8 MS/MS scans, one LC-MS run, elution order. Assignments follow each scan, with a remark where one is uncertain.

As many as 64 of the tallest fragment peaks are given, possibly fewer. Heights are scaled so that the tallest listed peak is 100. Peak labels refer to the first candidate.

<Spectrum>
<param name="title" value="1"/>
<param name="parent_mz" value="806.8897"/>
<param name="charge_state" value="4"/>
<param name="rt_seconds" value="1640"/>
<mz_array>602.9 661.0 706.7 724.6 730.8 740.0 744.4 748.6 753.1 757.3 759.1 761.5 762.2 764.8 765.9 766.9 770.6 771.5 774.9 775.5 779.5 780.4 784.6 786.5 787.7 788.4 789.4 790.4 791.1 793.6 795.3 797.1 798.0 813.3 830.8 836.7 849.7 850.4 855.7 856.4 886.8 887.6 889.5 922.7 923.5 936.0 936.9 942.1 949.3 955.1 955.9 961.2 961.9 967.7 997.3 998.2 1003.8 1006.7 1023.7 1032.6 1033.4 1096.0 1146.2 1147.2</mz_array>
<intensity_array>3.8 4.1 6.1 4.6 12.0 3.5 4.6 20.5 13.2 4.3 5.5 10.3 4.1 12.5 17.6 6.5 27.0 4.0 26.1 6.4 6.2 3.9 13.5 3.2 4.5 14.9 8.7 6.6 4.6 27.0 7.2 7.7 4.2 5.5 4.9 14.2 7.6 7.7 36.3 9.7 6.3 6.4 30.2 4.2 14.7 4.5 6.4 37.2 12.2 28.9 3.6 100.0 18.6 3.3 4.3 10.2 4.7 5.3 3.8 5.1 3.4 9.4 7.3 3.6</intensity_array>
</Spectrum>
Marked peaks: 730.8 -> y18^3, 836.7 -> y21^3, 855.7 -> y22^3, 889.5 -> y23^3, 942.1 -> y25^3, 961.2 -> y26^3, 1096.0 -> y18^2
Potential peptides: {"GASQGGTTGSETGSNC(cam)FTLYHFVRPNRPPK selected as M+1": "95%"}
Modifications: carbamidomethylation on C16
Chemical formula: C138H211N43O45S
From protein: Uncharacterized protein (Tb05.6E7.450, Q57UA2)
Organism: Trypanosoma brucei
Measured neutral mass: 3223.530 Da (M+1 peak)
Order taken from the database: G1-Q4, G6-T7, S10-T12, G13-K30

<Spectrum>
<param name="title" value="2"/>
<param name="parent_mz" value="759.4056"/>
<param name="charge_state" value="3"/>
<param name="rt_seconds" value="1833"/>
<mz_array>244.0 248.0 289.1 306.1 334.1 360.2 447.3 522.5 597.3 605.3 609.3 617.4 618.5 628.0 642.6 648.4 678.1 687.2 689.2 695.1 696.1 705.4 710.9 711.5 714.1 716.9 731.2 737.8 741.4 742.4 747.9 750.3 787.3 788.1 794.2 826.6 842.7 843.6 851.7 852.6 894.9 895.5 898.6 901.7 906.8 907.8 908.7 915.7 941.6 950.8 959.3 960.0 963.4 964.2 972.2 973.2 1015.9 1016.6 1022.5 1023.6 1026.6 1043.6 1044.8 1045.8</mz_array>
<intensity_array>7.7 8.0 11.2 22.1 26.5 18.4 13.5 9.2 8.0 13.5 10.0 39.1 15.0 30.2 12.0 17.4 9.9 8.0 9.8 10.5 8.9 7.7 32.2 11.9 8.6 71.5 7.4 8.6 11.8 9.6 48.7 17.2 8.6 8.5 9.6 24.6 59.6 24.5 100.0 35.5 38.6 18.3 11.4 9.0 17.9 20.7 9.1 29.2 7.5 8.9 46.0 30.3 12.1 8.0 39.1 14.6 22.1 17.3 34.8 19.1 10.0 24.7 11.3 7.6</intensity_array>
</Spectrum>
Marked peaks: 306.1 -> a2, 334.1 -> b2, 360.2 -> y3, 447.3 -> b3, 522.5 -> y10^2, 617.4 -> b10^2, 628.0 -> y12^2, 689.2 -> y6, 710.9 -> b19^3, 737.8 -> b13^2, 851.7 -> y16^2, 901.7 -> b16^2, 915.7 -> y17^2, 959.3 -> b17^2, 972.2 -> y18^2, 1022.5 -> b8, 1023.6 -> b8 isotope, 1043.6 -> y10, 1044.8 -> y10 isotope
Potential peptides: {"WFIQPGRHPNPSGLTLN(deam)GRK": "98%"}
Modifications: deamidation on N17
Chemical formula: C103H158N32O27
From protein: Enoyl-CoA hydratase/isomerase domain-containing protein (Tb11.01.1910, Q383R4)
Organism: Trypanosoma brucei
Measured neutral mass: 2275.195 Da
Order taken from the database: W1-F2, P5-H8, P9-N10, P11-G13, T15-L16, G18-R19

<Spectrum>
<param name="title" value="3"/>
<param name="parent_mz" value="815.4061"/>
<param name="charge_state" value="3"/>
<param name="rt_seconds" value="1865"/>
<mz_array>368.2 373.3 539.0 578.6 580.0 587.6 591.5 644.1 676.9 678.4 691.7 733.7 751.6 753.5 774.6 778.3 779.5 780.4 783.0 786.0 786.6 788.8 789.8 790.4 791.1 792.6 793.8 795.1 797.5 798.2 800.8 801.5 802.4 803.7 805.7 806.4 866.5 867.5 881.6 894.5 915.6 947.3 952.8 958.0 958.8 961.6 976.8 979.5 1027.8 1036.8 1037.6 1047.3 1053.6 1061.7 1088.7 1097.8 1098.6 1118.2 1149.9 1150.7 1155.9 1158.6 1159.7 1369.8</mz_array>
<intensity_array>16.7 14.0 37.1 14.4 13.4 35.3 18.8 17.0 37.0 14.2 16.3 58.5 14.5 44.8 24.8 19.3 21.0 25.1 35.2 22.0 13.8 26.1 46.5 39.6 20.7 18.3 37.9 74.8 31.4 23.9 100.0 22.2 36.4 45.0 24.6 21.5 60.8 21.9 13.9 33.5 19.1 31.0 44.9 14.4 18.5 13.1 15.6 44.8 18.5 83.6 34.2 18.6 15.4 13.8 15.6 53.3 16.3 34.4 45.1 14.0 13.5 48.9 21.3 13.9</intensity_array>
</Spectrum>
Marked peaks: 373.3 -> y3, 539.0 -> b10^2, 578.6 -> b11-H2O^2, 580.0 -> y10^2, 587.6 -> b11^2, 644.1 -> b12^2, 691.7 -> b19^3, 733.7 -> y13^2, 751.6 -> b7, 789.8 -> y14^2, 793.8 -> b15^2, 866.5 -> b8, 867.5 -> b8 isotope, 979.5 -> b9, 1036.8 -> b19^2, 1047.3 -> y19^2, 1061.7 -> y9, 1088.7 -> y20-H2O^2, 1097.8 -> y20^2, 1149.9 -> b21^2, 1158.6 -> y10, 1159.7 -> y10 isotope
Potential peptides: {"LHTAGRDDLPPIPTTATYEPEK + a sodium ion in place of a proton (+21.982 Da) (site open)": "90%"}
From protein: pyruvate dehydrogenase (acetyl-transferring) (Tb10.389.0890, Q388X3)
Organism: Trypanosoma brucei
Measured neutral mass: 2443.196 Da

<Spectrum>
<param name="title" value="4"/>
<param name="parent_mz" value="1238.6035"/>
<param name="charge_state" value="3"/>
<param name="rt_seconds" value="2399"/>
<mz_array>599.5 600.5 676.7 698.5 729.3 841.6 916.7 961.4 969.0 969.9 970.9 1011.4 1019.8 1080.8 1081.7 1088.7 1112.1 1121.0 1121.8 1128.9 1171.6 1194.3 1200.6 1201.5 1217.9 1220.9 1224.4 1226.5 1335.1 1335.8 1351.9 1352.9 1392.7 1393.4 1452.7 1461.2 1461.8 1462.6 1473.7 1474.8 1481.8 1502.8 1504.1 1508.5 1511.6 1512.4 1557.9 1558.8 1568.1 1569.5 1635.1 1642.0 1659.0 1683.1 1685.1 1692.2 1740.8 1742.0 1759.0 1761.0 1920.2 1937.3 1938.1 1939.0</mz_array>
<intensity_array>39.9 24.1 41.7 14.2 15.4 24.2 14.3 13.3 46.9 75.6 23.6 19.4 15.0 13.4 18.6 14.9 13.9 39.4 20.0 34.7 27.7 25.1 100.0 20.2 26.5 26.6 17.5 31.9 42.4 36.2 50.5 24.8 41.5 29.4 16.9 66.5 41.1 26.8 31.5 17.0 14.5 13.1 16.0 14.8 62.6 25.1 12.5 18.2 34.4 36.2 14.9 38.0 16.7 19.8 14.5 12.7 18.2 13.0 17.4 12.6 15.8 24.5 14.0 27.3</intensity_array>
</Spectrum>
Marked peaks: 599.5 -> y6, 676.7 -> y13^2, 698.5 -> y7, 969.9 -> y19^2, 1080.8 -> y10, 1121.0 -> y22^2, 1128.9 -> y32^3, 1171.6 -> y34^3, 1200.6 -> y35^3, 1335.1 -> y26^2, 1351.9 -> y13, 1352.9 -> y13 isotope, 1392.7 -> y27^2, 1461.2 -> y28^2, 1473.7 -> b14, 1474.8 -> b14 isotope, 1502.8 -> y29-H2O^2, 1511.6 -> y29^2, 1568.1 -> y15, 1642.0 -> y31^2, 1683.1 -> y16, 1685.1 -> b33^2, 1759.0 -> b17-H2O
Potential peptides: {"DSGATFLTHDTVEVTTTPSAN(deam)SEPSSPERVPGVQAK": "40%", "DSGATFLTHDTVEVTTTPSANSEPSSPERVPGVQ(deam)AK": "25%", "DSGATFLTHDTVEVTTTPSANSEPSSPER(cit)VPGVQAK": "10%", "none of these": "25%"}
The doubt is over which residue is modified.
Measured neutral mass: 3712.789 Da

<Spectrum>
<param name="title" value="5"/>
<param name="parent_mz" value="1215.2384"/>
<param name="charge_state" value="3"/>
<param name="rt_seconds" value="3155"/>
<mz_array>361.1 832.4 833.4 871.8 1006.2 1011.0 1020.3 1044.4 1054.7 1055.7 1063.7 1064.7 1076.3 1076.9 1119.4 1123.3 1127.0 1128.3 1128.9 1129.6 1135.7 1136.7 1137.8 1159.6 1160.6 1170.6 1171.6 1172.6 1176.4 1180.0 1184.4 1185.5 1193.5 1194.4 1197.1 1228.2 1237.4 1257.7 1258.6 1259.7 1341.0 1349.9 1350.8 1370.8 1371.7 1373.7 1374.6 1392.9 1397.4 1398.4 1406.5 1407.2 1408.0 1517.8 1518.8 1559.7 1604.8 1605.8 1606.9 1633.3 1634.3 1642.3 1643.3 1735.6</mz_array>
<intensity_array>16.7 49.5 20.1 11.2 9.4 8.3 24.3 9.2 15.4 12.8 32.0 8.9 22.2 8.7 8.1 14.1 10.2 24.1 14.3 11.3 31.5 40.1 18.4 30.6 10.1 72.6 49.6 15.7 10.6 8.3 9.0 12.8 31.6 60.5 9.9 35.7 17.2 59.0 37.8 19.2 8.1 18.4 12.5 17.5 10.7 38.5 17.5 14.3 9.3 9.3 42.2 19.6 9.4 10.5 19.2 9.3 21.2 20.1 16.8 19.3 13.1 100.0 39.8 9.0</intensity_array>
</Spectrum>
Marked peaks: 361.1 -> y2, 832.4 -> y6, 833.4 -> y6 isotope, 1076.3 -> y28^3, 1127.0 -> y20-H2O^2, 1159.6 -> b10, 1160.6 -> b10 isotope, 1170.6 -> y9, 1171.6 -> y9 isotope, 1193.5 -> y21^2, 1194.4 -> b22^2, 1257.7 -> y10, 1370.8 -> y11, 1371.7 -> y11 isotope, 1373.7 -> b12, 1374.6 -> b12 isotope, 1406.5 -> b26^2, 1517.8 -> y12, 1559.7 -> b14, 1604.8 -> y13, 1605.8 -> y13 isotope, 1633.3 -> b30-H2O^2, 1642.3 -> b30^2, 1735.6 -> b31^2
Potential peptides: {"STNDRLTQQDVDN(deam)ASGQAHSFISPQLPQMDWR": "50%", "STNDRLTQQDVDNASGQ(deam)AHSFISPQLPQMDWR": "20%", "STN(deam)DRLTQQDVDNASGQAHSFISPQLPQMDWR": "10%", "none of these": "20%"}
The doubt is over which residue is modified.
Measured neutral mass: 3642.693 Da

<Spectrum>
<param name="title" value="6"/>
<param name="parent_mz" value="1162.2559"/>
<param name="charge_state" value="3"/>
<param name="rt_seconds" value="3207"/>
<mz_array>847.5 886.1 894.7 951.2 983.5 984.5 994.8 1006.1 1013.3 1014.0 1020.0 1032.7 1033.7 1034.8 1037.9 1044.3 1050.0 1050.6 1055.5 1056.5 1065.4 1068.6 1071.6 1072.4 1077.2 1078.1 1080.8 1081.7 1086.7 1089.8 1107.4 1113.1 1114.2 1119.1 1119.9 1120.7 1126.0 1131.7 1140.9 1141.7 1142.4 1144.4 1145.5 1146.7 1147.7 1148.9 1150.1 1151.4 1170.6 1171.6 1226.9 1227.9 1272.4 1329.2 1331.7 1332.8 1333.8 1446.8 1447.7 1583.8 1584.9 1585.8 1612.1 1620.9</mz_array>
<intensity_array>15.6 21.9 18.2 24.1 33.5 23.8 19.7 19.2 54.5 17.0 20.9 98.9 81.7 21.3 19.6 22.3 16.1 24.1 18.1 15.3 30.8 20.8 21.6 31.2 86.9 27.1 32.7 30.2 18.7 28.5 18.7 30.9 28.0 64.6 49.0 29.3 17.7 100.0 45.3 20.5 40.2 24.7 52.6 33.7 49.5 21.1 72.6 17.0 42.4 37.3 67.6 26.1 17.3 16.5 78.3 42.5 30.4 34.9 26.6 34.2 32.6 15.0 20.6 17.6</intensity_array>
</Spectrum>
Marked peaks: 1020.0 -> b17^2, 1032.7 -> y9, 1033.7 -> y9 isotope, 1068.6 -> b18-H2O^2, 1145.5 -> y10, 1146.7 -> y10 isotope, 1170.6 -> b19^2, 1226.9 -> b20^2, 1331.7 -> y11, 1332.8 -> y11 isotope, 1446.8 -> y12, 1447.7 -> y12 isotope, 1583.8 -> y13, 1584.9 -> y13 isotope, 1620.9 -> y27-H2O^2
Potential peptides: {"LIEETSHMN(deam)DHRNPLIHDWLPSIGYQVLR": "65%", "LIEETSHMNDHRN(deam)PLIHDWLPSIGYQVLR": "5%", "LIEETSHMNDHRNPLIHDWLPSIGYQVLR selected as M+1": "5%", "none of these": "25%"}
Measured neutral mass: 3483.746 Da

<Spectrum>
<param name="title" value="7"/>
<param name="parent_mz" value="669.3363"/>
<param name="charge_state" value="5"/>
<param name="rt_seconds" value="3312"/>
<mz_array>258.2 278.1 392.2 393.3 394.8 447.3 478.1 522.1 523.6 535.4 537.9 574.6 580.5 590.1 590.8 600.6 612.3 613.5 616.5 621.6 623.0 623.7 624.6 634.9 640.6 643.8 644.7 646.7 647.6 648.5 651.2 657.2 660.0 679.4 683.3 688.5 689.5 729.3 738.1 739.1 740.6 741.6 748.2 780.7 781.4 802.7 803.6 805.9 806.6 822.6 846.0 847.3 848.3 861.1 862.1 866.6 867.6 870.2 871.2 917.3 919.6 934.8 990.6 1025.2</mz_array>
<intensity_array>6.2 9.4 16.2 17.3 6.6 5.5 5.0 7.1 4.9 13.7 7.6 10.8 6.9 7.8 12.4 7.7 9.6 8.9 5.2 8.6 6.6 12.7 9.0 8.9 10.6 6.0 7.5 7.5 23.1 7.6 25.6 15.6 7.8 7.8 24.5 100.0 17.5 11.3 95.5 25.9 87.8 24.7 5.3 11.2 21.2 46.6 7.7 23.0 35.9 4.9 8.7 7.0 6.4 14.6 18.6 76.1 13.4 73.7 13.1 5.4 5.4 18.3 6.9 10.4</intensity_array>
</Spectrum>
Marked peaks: 590.8 -> y10^2, 623.7 -> b10^2 or y16^3, 647.6 -> y11^2, 688.5 -> b11^2, 738.1 -> b12^2, 740.6 -> y13^2, 802.7 -> b13^2, 805.9 -> y14^2, 861.1 -> y15-H2O^2, 866.6 -> b14^2, 870.2 -> y15^2, 934.8 -> y16^2, 1025.2 -> b17^2
Potential peptides: {"IVREDYHTMTEVEQMDAIVLNEQLHTVK selected as M+1": "85%", "none of these": "15%"}
Modifications: none
Chemical formula: C144H233N39O48S2
From protein: Uncharacterized protein (Tb11.18.0007, Q386T7)
Organism: Trypanosoma brucei
Measured neutral mass: 3341.645 Da (M+1 peak)
Order taken from the database: I1-E11, D16-A17, V19-K28

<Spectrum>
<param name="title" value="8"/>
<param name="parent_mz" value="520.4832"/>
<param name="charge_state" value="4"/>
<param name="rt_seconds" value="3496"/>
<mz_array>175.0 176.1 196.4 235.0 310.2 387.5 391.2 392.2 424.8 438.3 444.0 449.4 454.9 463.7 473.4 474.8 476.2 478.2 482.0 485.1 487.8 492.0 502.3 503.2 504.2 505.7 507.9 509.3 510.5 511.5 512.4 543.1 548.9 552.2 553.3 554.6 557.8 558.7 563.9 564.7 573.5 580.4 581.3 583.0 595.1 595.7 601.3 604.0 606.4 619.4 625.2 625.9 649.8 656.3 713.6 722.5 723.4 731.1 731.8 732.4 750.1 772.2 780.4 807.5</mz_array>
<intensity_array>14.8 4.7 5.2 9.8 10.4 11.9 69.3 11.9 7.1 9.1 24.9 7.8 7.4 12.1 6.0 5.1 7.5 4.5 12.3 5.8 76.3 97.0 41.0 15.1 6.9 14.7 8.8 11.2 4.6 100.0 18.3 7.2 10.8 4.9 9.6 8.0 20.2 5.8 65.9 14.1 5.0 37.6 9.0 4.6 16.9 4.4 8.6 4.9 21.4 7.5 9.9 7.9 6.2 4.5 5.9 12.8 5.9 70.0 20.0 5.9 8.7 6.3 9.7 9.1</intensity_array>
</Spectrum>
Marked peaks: nothing assigned
Potential peptides: unknown
Measured neutral mass: 2077.904 Da

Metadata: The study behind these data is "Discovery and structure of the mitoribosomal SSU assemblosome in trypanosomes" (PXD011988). This one is from Trypanosoma brucei brucei TREU927. Recorded for this sample: strain: TREU927; material: affinity-purified mitoribosomal small subunit assembly intermediate. Digested with trypsin. Data acquired on LTQ Orbitrap Elite. Expect fragment mass errors of up to 0.5 m/z.